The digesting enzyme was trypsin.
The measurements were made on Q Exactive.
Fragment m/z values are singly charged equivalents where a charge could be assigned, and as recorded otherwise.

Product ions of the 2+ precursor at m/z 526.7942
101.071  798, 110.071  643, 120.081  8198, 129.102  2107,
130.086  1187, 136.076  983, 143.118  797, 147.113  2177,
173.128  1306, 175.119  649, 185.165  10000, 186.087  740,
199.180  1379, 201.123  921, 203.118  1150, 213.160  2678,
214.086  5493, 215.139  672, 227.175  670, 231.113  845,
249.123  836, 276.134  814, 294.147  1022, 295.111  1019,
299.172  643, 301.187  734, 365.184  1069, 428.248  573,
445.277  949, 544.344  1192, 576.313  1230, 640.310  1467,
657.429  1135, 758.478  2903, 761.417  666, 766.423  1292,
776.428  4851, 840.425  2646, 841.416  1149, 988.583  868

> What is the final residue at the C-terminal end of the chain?
It is lysine (K).

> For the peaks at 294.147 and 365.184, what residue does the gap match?
The distance between the peaks is 71.037, which fits the residue mass of alanine (A), 71.037.

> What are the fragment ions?
y1 +K	147.113
y2 +M(+15.99)	294.147
y3 +A	365.184
y5 +FQ	640.310
y7 +SL	840.425
b2 +VI	213.160
y1-H2O	129.102
y1-NH3	130.086
y2-H2O	276.134
y3-CH4SO	301.187
y5-CH4SO	576.313
y7-CH4SO	776.428
a2	185.165
int(IS-CO)	173.128
int(IS)	201.123
imm Q	101.071
imm F	120.081

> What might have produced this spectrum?
  VISLFQAM(+15.99)K | 0.99

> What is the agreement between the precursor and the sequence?
The computed m/z is 526.7941; the error is therefore +0.2 ppm.